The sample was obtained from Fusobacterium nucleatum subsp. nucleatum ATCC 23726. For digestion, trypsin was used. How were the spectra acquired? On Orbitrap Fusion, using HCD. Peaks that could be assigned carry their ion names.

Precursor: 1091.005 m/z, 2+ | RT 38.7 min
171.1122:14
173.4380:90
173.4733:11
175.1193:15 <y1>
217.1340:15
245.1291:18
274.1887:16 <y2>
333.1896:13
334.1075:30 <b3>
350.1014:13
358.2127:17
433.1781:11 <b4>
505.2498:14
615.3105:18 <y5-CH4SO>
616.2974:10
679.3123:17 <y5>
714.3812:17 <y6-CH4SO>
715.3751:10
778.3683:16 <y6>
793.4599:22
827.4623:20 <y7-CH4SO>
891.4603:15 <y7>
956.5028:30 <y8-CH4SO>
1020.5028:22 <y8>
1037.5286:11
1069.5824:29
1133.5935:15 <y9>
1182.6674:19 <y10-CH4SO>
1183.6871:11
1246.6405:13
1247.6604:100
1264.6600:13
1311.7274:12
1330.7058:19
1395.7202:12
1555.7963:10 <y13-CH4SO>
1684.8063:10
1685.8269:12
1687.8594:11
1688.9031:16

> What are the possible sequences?
SDMVEDEELLELVEM[+15.9949]EVR
Est. probability: 0.99
Close rivals: none in contention

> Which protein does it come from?
Elongation factor Tu (tuf, Q8R603), residues 138 to 155.

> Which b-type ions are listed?
b3 and b4.

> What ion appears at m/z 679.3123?
m/z: 679.3123 | Ion: y5 | Description: the last 5 residues (EMEVR), charge 1+

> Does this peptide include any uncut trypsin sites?
There are none.